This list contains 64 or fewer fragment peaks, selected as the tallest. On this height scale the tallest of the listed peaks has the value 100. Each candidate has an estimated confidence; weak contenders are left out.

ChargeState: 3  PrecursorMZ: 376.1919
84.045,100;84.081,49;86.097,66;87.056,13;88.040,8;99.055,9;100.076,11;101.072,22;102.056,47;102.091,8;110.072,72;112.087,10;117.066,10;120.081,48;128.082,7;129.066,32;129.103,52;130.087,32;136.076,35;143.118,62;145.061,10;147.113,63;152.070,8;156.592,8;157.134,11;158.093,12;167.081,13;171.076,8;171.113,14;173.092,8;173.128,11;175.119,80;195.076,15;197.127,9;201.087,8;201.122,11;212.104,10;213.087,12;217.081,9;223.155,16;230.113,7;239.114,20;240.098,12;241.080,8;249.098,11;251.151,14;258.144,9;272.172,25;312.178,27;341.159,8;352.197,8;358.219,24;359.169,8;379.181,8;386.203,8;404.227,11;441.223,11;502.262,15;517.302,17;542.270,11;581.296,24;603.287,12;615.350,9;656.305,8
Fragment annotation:
| m/z | ion |
|---|---|
| 175.119 | y1 +R |
| 312.178 | y2 +H |
| 156.592 | y2 2+ |
| 441.223 | y3 +E |
| 542.270 | y4 +T |
| 656.305 | y5 +N |
| 379.181 | y6 2+ +T |
| 158.093 | y1-NH3 |
| 239.114 | b2-H2O |
| 240.098 | b2-NH3 |
| 352.197 | b3-H2O |
| 101.072 | a1 |
| 84.045 | immonium E-H2O |
| 86.097 | immonium L/I |
| 87.056 | immonium N |
| 102.056 | immonium E |
| 110.072 | immonium H |
| 112.087 | immonium R-NH3 |
Rank 1: QQITNTEHR (0.99)
Modifications: none
Bond coverage: 6 of 8
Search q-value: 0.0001
From protein: Dynamin-like GTPase OPA1, mitochondrial (eat-3, Q18965)
Residues: 899-907
Organism: Caenorhabditis elegans
Residues whose order the peaks leave open: Q1-I3

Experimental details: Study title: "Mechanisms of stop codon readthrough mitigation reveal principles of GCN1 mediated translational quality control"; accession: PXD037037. The study's record names Caenorhabditis elegans and Homo sapiens. Enzyme used for proteolysis: trypsin. Acquisition details: instrument Q Exactive HF, fragmentation HCD.